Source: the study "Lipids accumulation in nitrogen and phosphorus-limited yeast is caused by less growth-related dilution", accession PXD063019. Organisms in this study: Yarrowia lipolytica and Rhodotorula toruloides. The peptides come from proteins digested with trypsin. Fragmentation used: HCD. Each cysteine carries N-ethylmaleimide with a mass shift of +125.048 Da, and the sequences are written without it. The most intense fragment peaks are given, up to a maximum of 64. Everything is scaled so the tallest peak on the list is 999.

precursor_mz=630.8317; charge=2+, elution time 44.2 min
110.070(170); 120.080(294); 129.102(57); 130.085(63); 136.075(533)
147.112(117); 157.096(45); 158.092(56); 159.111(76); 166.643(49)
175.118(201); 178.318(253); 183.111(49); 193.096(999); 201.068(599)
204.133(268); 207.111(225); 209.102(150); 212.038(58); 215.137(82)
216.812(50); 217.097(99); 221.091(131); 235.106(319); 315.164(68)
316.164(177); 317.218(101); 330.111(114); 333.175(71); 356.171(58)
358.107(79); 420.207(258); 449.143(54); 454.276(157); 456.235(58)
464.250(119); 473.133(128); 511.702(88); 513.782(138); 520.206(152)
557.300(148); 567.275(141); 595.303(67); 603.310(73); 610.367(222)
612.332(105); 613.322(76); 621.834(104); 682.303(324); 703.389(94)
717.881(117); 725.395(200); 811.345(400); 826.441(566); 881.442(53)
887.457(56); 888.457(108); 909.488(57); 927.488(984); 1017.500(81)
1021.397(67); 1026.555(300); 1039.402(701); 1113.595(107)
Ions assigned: 147.112: y1 +K | 317.218: y3 +GL | 454.276: y4 +H | 610.367: y6 +GV | 725.395: y7 +D | 826.441: y8 +T | 927.488: y9 +T | 464.250: y9^2+ | 1026.555: y10 +V | 513.782: y10^2+ | 1113.595: y11 +S | 557.300: y11^2+ | 235.106: b2 +FS | 129.102: y1-H2O | 130.085: y1-NH3 | 909.488: y9-H2O | 217.097: b2-H2O | 316.164: b3-H2O | 207.111: a2 | 621.834: precursor-H2O^2+ | 110.070: H immonium | 120.080: F immonium
Sequences that fit: {"FSVTTDGVHGLK": "99%"}
Elemental formula: C56H89N15O18
Bonds covered: 9 of 11
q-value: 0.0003
Precursor neutral mass: 1259.649 Da
Residues whose order the peaks leave open: G7-V8, G10-L11